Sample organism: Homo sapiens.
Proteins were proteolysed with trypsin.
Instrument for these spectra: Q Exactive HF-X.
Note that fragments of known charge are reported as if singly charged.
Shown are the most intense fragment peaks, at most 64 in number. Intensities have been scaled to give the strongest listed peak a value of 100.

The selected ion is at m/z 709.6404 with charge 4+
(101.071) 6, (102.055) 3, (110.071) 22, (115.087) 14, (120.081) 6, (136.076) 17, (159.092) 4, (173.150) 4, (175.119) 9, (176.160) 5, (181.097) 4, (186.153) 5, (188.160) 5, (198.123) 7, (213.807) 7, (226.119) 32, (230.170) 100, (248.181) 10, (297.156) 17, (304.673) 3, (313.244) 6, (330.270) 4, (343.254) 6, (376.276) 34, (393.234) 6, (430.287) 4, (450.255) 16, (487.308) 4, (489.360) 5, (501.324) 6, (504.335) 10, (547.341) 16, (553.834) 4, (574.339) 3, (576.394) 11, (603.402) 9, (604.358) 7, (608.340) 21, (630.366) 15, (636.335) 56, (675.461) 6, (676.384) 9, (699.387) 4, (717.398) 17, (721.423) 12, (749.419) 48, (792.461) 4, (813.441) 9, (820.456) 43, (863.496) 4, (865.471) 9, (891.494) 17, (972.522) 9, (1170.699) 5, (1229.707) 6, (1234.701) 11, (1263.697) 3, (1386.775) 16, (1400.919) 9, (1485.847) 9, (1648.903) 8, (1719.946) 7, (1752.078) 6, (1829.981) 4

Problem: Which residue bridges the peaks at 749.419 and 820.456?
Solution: A residue mass of 71.037, that of alanine (A), matches the observed gap of 71.037.

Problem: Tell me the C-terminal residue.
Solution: K, lysine.

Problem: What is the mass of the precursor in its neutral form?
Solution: (m/z − 1.00728) × 4 = 2834.532 Da.

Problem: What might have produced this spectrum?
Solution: [+229.1629]-YGWLAAPQAYVSEK[+229.1629]HEGNK[+229.1629]
Posterior probability: 99%

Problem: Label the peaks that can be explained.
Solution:
ion	m/z
Q immonium	101.071
E immonium	102.055
H immonium	110.071
Y immonium	136.076
W immonium	159.092
int. PQ-CO	198.123
int. PQ	226.119
cleaved tag	230.170
int. APQ	297.156
y1+	376.276
b1+	393.234
b2+	450.255
int. EK[+229.1629]	487.308
y3+	547.341
int. SEK[+229.1629]	574.339
a3+	608.340
b3+	636.335
y4+	676.384
a4+	721.423
b4+	749.419
a5+	792.461
y5+	813.441
b5+	820.456
a6+	863.496
b6+	891.494
y6+	1170.699
y8+	1386.775
y9+	1485.847
y10+	1648.903
y11+	1719.946
y12-H2O+	1829.981